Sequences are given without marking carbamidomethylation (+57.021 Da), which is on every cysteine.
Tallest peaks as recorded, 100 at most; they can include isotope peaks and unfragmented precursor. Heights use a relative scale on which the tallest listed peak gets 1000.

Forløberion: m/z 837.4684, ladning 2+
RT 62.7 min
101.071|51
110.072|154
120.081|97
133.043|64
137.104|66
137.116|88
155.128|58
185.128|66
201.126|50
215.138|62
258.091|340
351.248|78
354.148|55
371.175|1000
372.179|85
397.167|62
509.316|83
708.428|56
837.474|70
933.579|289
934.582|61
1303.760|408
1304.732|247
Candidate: CPLPCIPTLIGTPVK[Label:13C(6)15N(2)]
Chance of being right: 90%
Could also be: n/a
Calculated mass: 1672.9136 Da
Precursor mass error: +5.2 ppm
Backbone bonds with an ion: 6 of 14
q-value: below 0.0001
From protein: Rac GTPase-activating protein 1 (RACGAP1, Q9H0H5)
Residues: 331-345
Annotation:
a1	133.043
y1-H2O	137.116
y1	155.128
TL internal	215.138
b2	258.091
y3	351.248
b3	371.175
b3 isotope	372.179
y5	509.316
y9	933.579
y9 isotope	934.582
y12	1303.760

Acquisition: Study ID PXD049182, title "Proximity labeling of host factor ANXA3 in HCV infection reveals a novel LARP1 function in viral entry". SILAC-labeled Huh7.5 cells, biotin labeling, streptavidin pull-down of mixed light/heavy lysates, SDS-PAGE and in-gel trypsin digestion; nanoAcquity C18 60 min gradient, Q Exactive DDA top15 HCD. Experimental condition: organism: Homo sapiens; hepatitis C virus; strain: Huh7.5; material: cell lysate streptavidin pull-down; extract: biotinylated proteins, streptavidin enrichment, in-gel trypsin digest. The proteins were cleaved with trypsin. Instrument: Q Exactive, HCD.